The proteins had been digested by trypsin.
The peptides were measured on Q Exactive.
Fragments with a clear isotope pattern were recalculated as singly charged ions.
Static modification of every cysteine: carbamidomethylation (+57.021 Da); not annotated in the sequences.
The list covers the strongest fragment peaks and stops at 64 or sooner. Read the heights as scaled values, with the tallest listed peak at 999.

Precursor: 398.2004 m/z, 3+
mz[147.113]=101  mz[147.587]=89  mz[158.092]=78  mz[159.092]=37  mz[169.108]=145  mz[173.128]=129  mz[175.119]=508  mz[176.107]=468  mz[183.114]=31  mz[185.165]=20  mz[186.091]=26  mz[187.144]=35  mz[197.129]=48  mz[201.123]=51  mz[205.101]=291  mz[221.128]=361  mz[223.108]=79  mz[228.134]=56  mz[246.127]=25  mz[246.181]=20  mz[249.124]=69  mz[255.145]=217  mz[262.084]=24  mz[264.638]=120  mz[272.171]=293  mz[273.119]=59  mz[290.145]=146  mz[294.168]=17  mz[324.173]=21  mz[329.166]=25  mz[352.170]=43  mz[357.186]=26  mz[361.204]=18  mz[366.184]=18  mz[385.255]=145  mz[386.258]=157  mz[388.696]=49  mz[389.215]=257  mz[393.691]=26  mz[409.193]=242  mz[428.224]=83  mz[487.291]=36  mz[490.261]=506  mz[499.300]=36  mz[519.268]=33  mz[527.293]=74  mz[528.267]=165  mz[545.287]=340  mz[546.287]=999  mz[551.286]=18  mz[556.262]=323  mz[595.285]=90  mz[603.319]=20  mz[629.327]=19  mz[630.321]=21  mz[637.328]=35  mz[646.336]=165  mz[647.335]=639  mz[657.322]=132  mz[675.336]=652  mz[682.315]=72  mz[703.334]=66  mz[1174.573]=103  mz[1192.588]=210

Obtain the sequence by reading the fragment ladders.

The precursor m/z of 398.2004 at charge 3+ translates to a neutral mass of 1191.579 Da.

Series: y; read from: C-terminus; start: water plus a proton (19.018):
y1 175.119: +156.101 = R
y2 290.145: +115.026 = D
y3 389.215: +99.070 = V
y4 490.261: +101.046 = T
y5 637.328: +147.067 = F
From: last y ion; to: whole peptide (MH+); difference: 555.26 = an unresolved gap

We read the b series from the N-terminus, starting from a proton (1.007):
b2 294.168: +293.161 = maybe H + R; order not shown
b3 409.193: +115.025 = D
b4 556.262: +147.069 = F
b5 703.334: +147.072 = F

What the steps support is [293.161 Da]DFFTVDR; they leave the rest open.

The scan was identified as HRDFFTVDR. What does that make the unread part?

293.161: HR, 293.160 by calculation
Peptide mass: 1191.579 Da (calculated).

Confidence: 0.99
Identified fragments: 147.59 [b2++] | 158.09 [y1-NH3] | 175.12 [y1] | 205.10 [b3++] | 273.12 [y2-NH3] | 290.15 [y2] | 294.17 [b2] | 352.17 [b5++] | 389.22 [y3] | 393.69 [b6-H2O++] | 409.19 [b3] | 490.26 [y4] | 519.27 [y8-H2O++] | 528.27 [y8++] | 556.26 [b4] | 637.33 [y5] | 675.34 [a5] | 703.33 [b5] | 1192.59 [p]